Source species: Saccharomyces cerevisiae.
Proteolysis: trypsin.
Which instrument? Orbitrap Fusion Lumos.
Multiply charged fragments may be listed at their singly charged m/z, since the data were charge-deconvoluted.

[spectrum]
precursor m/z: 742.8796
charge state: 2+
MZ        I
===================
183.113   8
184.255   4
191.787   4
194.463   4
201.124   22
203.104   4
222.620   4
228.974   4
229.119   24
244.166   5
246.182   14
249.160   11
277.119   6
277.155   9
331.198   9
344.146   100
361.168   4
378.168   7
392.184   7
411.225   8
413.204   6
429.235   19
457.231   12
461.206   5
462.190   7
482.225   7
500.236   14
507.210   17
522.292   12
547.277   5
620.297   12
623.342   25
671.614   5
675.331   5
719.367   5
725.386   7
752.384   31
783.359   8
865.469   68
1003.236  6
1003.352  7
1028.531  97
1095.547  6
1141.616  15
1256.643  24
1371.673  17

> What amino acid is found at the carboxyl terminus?
Lysine (K)

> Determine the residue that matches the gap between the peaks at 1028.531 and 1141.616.
The residue mass of leucine or isoleucine (L/I) is 113.084, which matches the gap of 113.085.

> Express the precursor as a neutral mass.
1483.745 Da, from (m/z − 1.00728) × 2.

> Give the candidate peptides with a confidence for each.
LDDLYIETFEVK
ID confidence: 99%

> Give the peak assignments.
201.124: a2
229.119: b2
246.182: y2
249.160: int(LY-CO)
277.119: int(FE)
277.155: int(LY)
344.146: b3
378.168: int(ETF)
392.184: int(DLY)
429.235: a4
457.231: b4
507.210: int(DDLY)
522.292: y4
620.297: b5
623.342: y5
752.384: y6
865.469: y7
1028.531: y8
1141.616: y9
1256.643: y10
1371.673: y11

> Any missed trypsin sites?
No missed sites.

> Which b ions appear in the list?
b2, b3, b4 and b5.

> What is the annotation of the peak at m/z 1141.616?
m/z 1141.616 is identified as y9, representing the last 9 residues (LYIETFEVK), charge 1+.

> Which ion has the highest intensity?
Peak m/z 344.146 -> b3: the first 3 residues (LDD), charge 1+.